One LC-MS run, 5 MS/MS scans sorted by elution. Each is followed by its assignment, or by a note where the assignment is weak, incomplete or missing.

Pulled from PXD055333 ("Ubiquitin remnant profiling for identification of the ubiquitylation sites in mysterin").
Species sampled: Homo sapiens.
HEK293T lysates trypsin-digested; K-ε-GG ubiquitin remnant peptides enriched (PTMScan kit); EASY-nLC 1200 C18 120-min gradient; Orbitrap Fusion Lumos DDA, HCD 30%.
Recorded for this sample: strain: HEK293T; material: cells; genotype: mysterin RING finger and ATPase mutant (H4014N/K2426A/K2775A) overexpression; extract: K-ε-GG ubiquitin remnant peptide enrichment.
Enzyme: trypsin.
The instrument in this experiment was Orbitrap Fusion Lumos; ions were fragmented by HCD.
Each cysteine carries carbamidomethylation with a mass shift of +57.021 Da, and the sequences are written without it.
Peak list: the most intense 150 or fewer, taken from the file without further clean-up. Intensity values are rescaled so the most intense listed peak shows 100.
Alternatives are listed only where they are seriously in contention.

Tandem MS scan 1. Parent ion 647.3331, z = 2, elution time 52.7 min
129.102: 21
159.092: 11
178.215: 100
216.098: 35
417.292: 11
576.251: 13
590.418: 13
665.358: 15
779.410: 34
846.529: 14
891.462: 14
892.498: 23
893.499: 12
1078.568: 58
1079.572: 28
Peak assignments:
ion	m/z
y4+	665.358
y5+ +N	779.410
y6+ +L	892.498
y7+ +W	1078.568
b2+ +SQ	216.098
y1-H2O+	129.102
imm W	159.092
y6+ M+1	893.499
y7+ M+1	1079.572
Candidate peptides:
  SQWLNEK(+114.04)FK	95%
Precursor error: +0.2 ppm; Explained intensity: 59%; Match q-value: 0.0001

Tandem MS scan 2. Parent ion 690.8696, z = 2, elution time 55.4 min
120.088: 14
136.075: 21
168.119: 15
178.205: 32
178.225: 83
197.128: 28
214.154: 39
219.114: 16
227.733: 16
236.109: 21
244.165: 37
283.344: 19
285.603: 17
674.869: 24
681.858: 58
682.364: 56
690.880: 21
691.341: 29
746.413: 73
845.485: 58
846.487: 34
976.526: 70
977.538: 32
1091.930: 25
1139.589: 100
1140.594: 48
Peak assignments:
ion	m/z
y5+	746.413
y6+ +V	845.485
y7+ +M	976.526
y8+ +Y	1139.589
a2+	214.154
parent-H2O++	681.858
imm Y	136.075
parent-H2O++ M+1	682.364
y6+ M+1	846.487
y7+ M+1	977.538
y8+ M+1	1140.594
Candidate peptides:
  QLYMVSK(+114.04)ELR	90%
Precursor error: +1.1 ppm; Explained intensity: 60%; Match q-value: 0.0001

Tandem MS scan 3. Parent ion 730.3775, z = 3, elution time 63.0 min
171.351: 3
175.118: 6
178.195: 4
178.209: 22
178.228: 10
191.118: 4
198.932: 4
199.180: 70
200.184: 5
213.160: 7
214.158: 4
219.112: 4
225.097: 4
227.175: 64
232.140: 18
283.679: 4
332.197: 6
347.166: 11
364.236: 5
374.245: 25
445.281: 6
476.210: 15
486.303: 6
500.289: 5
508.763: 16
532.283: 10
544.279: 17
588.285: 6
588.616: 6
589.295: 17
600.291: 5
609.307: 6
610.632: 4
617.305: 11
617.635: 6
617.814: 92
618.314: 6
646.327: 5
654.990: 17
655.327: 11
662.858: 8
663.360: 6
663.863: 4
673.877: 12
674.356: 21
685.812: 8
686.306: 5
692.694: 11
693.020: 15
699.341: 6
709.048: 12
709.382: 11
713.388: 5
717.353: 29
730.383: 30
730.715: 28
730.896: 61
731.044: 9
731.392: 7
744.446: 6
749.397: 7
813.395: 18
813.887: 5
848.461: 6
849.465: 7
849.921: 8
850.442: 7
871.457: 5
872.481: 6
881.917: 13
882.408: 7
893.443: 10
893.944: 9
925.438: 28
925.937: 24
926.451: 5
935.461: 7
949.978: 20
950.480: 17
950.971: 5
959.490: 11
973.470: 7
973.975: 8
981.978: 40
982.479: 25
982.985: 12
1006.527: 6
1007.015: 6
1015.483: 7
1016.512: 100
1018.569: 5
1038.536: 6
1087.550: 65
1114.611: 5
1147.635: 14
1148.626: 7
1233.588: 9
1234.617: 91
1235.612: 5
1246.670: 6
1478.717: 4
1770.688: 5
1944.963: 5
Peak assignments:
ion	m/z
y1+ +R	175.118
y6+	935.461
y7++ +K	532.283
y10+ +NWD	1478.717
y11++ +F	813.395
y12++ +H	881.917
y13++ +S	925.438
y14++ +L	981.978
y14+++	654.990
y15++ +L	1038.536
b2+ +IL	227.175
y12-CH4SO++	849.921
y13-CH4SO++	893.443
y14-H2O+	1944.963
y14-CH4SO++	949.978
y14-NH3++	973.470
y15-CH4SO++	1006.527
a2+	199.180
parent-CH4SO+++	709.048
parent+++	730.383
a2+ M+1	200.184
y14+++ M+1	655.327
parent-CH4SO+++ M+1	709.382
parent+++ M+1	730.715
parent+++ M+2	731.044
y13-CH4SO++ M+1	893.944
y13++ M+1	925.937
y14-CH4SO++ M+1	950.480
y14-NH3++ M+1	973.975
y14++ M+1	982.479
y14++ M+2	982.985
Candidate peptides:
  ILLSHFNWDKEK(+114.04)LM(+15.99)ER	95%
Precursor error: +0.3 ppm; Explained intensity: 36%; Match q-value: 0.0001

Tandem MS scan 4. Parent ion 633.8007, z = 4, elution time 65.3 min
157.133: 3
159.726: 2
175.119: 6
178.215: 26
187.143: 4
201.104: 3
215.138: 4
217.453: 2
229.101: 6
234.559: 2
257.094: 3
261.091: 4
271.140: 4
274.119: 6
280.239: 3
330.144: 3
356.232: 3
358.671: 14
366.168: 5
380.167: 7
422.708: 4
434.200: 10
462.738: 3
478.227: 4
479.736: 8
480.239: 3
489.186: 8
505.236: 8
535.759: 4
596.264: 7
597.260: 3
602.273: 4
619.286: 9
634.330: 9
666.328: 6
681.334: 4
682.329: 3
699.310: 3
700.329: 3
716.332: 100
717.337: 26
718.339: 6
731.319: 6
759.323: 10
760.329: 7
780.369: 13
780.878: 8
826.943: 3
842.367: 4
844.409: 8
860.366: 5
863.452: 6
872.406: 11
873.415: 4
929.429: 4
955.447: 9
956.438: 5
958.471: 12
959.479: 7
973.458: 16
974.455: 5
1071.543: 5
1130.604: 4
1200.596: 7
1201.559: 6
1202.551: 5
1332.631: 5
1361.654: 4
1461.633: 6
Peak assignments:
ion	m/z
y1+ +R	175.119
y4+ +GSD	434.200
y5+ +A	505.236
y6+ +N	619.286
y7+ +P	716.332
y7++	358.671
y8+ +K(+114.04)	958.471
y8++	479.736
y9+ +L	1071.543
y10+ +E	1200.596
y11++ +M	666.328
y13++ +PM	780.369
b2+ +IC	274.119
b5+ +ANH	596.264
b6+ +Y	759.323
b6++	380.167
b7+ +I	872.406
b8+ +T	973.458
b9++ +P	535.759
b10+ +M	1201.559
b12+ +ME	1461.633
b12++	731.319
b17+++	700.329
y7-NH3+	699.310
b8-H2O+	955.447
b8-NH3+	956.438
b8-H2O++	478.227
a7+	844.409
int IT-CO	187.143
int PM-CO	201.104
int IT	215.138
int PM	229.101
int ME	261.091
int NAGS	330.144
int PMME	489.186
y8++ M+1	480.239
y7+ M+1	717.337
y7+ M+2	718.339
b6+ M+1	760.329
b7+ M+1	873.415
y8+ M+1	959.479
b8+ M+1	974.455
Candidate peptides:
  ICANHYITPMMELK(+114.04)PNAGSDR	99%
Precursor error: +0.7 ppm; Explained intensity: 75%; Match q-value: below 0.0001

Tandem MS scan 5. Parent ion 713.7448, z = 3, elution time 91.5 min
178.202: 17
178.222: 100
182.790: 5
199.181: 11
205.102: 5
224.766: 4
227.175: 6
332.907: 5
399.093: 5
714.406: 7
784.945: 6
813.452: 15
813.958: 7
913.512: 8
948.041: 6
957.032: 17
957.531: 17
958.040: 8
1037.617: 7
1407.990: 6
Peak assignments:
ion	m/z
y13++	784.945
y14++ +G	813.452
y16++ +SL	913.512
y17++ +S	957.032
b2+ +LL	227.175
a2+	199.181
y14++ M+1	813.958
y17++ M+1	957.531
y17++ M+2	958.040
Candidate peptides:
  LLSSLGGFK(+114.04)LAHGLLEELK	45%
  LLSSLGGFKLAHGLLEELK(+114.04)	15%
The doubt is over which residue is modified.